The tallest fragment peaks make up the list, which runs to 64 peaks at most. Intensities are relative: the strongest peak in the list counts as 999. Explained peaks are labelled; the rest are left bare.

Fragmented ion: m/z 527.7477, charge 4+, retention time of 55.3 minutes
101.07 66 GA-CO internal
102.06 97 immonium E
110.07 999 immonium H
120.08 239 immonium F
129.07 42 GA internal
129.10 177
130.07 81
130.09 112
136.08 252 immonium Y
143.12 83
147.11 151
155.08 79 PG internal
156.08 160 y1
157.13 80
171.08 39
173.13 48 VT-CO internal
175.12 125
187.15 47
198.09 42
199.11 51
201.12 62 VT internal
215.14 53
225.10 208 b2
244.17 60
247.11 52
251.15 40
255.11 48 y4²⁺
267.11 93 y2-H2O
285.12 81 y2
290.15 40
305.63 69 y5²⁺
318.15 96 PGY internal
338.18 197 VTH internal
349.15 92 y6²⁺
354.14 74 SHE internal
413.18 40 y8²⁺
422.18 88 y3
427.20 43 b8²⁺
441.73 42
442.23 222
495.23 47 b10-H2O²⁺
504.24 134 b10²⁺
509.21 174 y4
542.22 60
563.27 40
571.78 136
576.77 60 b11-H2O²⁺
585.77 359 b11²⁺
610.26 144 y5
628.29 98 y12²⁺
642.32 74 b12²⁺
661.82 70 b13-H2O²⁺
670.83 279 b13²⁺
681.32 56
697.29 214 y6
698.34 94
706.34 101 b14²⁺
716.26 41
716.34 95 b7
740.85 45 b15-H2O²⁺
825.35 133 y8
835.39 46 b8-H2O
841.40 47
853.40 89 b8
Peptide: HSGFSVTHPGYLGASTSHEH
Assignment confidence: near certain
Not ruled out: none
Mods: none | Calculated monoisotopic mass: 2106.9508 Da | Precursor error: +5.2 ppm | Bonds covered: 13 of 19 | Protein: Kallikrein-12 (KLK12, Q9UKR0) | Residues: 88-107

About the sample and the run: In terms of species, the sample is from Homo sapiens. Conditions of this sample: material: saliva; clinical group: healthy; fraction: 5. Peptides were fragmented with HCD.